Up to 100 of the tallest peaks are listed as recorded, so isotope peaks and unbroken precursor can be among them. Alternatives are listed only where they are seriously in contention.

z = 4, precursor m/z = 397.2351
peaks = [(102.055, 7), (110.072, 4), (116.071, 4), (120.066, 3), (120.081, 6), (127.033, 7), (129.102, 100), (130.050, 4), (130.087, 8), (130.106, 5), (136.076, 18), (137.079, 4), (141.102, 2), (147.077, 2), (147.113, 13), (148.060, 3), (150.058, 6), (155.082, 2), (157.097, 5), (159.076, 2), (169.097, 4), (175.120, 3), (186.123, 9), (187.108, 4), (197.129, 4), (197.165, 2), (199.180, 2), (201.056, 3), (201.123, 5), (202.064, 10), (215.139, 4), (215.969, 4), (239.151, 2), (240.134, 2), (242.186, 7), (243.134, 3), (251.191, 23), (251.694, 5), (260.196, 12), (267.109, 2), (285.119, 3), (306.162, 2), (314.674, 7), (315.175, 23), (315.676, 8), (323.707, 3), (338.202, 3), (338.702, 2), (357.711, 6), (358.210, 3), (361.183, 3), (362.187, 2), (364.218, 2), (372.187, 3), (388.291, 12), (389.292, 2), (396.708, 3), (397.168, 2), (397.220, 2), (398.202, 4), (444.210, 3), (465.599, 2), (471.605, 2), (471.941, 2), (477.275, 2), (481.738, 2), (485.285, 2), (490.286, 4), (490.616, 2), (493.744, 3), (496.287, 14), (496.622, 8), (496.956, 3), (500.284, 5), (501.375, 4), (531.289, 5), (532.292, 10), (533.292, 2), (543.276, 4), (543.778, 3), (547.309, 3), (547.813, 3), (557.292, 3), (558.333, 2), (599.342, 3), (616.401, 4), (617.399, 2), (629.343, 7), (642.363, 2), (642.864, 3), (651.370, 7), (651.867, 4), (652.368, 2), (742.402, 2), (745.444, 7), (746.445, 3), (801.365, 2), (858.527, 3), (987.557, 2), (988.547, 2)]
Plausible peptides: {"VGKADKEIEDLKIK": "high, 99%"}
Theoretical neutral mass: 1584.9087 Da
Precursor error: +1.7 ppm
Bonds covered: 12 of 13
Source protein: Troponin I (B9VJM2)
Order not shown by the fragments: A4-D5
Matched peaks: 129.10 (a2), 251.19 (y4^2), 496.29 (y13^3), 147.11 (y1), 388.29 (y3), 260.20 (y2), 186.12 (internal-GK), 496.62 (y13^3 iso1), 130.09 (y1-17), 651.37 (y11^2), 102.06 (imm(E)), 745.44 (y6), 242.19 (y2-18), 251.69 (y4^2 iso1), 130.11 (a2 iso1), 157.10 (b2), 651.87 (y11^2 iso1), 543.28 (b10^2), 215.14 (internal-EI-28), 616.40 (y5), 501.38 (y4), 496.96 (y13^3 iso2), 543.78 (b10^2 iso1), 746.45 (y6 iso1), 858.53 (y7), 243.13 (internal-EI), 599.34 (b6), 444.21 (internal-ADKE), 642.86 (y11-18^2 iso1), 372.19 (internal-GKAD), 358.21 (y12^4), 389.29 (y3 iso1), 642.36 (y11-18^2), 485.29 (y8-18^2), 652.37 (y11^2 iso2), 558.33 (y9^2), 477.28 (y12^3), 364.22 (y6-18^2), 617.40 (y5 iso1)

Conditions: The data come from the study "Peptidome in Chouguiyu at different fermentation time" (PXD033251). Source organism: Siniperca chuatsi. Sample details: material: fermented fish (Chouguiyu); treatment: spontaneous fermentation; time: 8 days fermentation; extract: peptide extract (0.01 M HCl, ethanol deproteinised). Sample preparation did not include digestion with a protease. Mass spectrometer: Q Exactive HF. Fragmentation method: HCD.